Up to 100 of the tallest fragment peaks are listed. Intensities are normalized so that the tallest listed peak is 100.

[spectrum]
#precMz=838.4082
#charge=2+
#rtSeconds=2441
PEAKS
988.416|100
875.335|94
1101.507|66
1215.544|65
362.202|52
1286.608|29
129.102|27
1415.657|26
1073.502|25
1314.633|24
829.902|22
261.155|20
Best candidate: RGQC(cam)DEELINVTNK, probability 90%
Precursor error: +1.4 ppm
Share of listed intensity explained: 95%
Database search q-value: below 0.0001
Stretches of unproven order: R1-E7, N13-K14
Ion assignments: 129.102 -> y1-H2O, 261.155 -> y2, 362.202 -> y3, 829.902 -> precursor-NH3²⁺, 875.335 -> b7, 988.416 -> b8, 1073.502 -> a9, 1101.507 -> b9, 1215.544 -> b10, 1314.633 -> b11, 1415.657 -> b12

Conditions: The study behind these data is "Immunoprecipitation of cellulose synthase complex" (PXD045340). organism=Arabidopsis thaliana. The study looks for proteins that interact with the cellulose synthase complex in Arabidopsis. It uses GFP-Trap co-immunoprecipitation from seedlings expressing YFP-CESA6 as bait, with a plasma membrane marker, LTi6b-GFP, as the control, followed by LC-MS/MS. Experimental condition: material: seedlings; genotype: expressing LTi6b-GFP; treatment: control bait LTi6b-GFP; time: 10 days old; extract: GFP-Trap immunoprecipitation, on-bead trypsin digest. Proteolytic enzyme: trypsin. Instrument = Q Exactive; fragmentation = HCD.